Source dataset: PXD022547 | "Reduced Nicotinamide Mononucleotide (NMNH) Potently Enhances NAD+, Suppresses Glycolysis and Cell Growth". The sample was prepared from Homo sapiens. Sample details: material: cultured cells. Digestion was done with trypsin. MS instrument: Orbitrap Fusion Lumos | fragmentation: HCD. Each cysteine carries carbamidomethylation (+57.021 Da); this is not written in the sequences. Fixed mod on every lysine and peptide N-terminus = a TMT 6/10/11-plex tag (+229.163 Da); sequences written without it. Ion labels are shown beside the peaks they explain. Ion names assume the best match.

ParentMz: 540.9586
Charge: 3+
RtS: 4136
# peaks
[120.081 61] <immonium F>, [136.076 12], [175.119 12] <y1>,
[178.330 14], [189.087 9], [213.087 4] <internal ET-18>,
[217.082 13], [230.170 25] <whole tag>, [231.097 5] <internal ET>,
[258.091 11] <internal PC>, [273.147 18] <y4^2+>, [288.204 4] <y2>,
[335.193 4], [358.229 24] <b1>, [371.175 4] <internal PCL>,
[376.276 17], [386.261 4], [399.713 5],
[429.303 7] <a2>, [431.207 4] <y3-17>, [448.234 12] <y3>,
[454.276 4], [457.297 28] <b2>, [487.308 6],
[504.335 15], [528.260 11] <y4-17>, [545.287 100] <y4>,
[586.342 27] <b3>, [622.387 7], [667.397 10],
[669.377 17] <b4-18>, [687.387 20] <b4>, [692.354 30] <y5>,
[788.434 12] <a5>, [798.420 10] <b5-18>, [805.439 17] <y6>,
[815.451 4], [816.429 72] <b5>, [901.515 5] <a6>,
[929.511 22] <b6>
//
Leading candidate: QVETELFPCLR
Assignment confidence: 99%
Error: -0.3 ppm; Share of listed intensity explained: 82%; Backbone bonds with an ion: 10 of 10; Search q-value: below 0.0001